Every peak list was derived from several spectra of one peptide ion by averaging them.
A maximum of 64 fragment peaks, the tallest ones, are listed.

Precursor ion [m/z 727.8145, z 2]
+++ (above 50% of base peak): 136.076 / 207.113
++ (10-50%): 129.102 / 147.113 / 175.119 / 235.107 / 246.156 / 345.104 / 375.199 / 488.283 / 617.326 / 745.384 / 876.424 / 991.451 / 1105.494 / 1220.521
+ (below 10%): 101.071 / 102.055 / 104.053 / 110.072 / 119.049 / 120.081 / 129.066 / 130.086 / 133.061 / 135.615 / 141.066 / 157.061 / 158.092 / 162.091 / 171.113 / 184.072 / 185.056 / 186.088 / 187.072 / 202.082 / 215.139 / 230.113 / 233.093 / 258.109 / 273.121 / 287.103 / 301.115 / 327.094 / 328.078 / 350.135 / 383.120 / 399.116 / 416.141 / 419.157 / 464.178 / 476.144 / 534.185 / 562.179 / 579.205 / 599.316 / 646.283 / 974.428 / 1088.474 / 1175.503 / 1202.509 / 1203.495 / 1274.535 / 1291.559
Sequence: YAN(deam)NDMQELEAR - 99%
Elemental formula: C59H91N17O24S; Calculated mass: 1453.6144 Da; Intensity explained: 84%; Bonds covered: 11 of 11; Stretches of unproven order: none
Ions assigned: 101.071: immonium Q, 102.055: immonium E, 104.053: immonium M, 136.076: immonium Y, 158.092: y1-NH3, 175.119: y1, 187.072: int(AN(deam)), 207.113: a2, 230.113: int(QE-CO), 235.107: b2, 246.156: y2, 258.109: int(QE), 301.115: int(AN(deam)N), 345.104: int(N(deam)ND), 350.135: b3, 375.199: y3, 416.141: int(AN(deam)ND), 464.178: b4, 476.144: int(N(deam)NDM), 488.283: y4, 562.179: b5-NH3, 579.205: b5, 599.316: y5-H2O, 617.326: y5, 646.283: y11(2+), 745.384: y6, 876.424: y7, 974.428: y8-NH3, 991.451: y8, 1088.474: y9-NH3, 1105.494: y9, 1202.509: y10-H2O, 1203.495: y10-NH3, 1220.521: y10, 1274.535: y11-NH3, 1291.559: y11

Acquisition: The sample analysed here came from Escherichia coli. The data were collected using HCD fragmentation.